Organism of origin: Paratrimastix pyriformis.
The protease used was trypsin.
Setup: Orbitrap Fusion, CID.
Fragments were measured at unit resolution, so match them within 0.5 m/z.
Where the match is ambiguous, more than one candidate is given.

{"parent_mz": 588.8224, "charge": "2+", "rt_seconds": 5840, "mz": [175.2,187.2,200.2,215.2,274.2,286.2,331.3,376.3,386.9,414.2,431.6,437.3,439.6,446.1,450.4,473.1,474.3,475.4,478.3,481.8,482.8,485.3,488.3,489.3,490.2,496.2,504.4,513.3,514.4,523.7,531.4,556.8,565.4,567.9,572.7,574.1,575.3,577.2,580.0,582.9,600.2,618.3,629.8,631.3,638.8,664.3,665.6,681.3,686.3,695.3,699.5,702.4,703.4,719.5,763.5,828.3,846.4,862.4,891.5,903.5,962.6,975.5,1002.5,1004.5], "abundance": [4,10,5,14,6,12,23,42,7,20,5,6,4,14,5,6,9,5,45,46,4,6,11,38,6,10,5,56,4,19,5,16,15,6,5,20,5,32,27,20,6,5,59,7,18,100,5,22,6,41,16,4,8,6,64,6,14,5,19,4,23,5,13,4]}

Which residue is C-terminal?
Arginine [R].

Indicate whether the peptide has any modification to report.
None to report.

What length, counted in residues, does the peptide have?
It has 11 residues.

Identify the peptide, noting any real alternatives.
DVAQVSVFGVR (0.99)

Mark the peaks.
175.2 [y1]; 274.2 [y2]; 331.3 [y3]; 478.3 [y4]; 577.2 [y5]; 664.3 [y6]; 763.5 [y7]; 891.5 [y8]; 962.6 [y9]; 481.8 [y9^2]; 531.4 [y10^2]; 215.2 [b2]; 286.2 [b3]; 414.2 [b4]; 513.3 [b5]; 600.2 [b6]; 699.5 [b7]; 846.4 [b8]; 903.5 [b9]; 1002.5 [b10]; 496.2 [b5-17]; 187.2 [a2]; 485.3 [a5]; 580.0 [precursor-18^2]; 514.4 [b5 13C]

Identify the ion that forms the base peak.
You are looking at y6 at m/z 664.3, which corresponds to the last 6 residues (SVFGVR), charge 1+.

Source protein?
40S ribosomal protein S24 (PAPYR_10156, A0ABQ8UAR0), residues 75 to 85.

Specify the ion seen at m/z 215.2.
Peak at m/z 215.2, assigned b2: the first 2 residues (DV), charge 1+.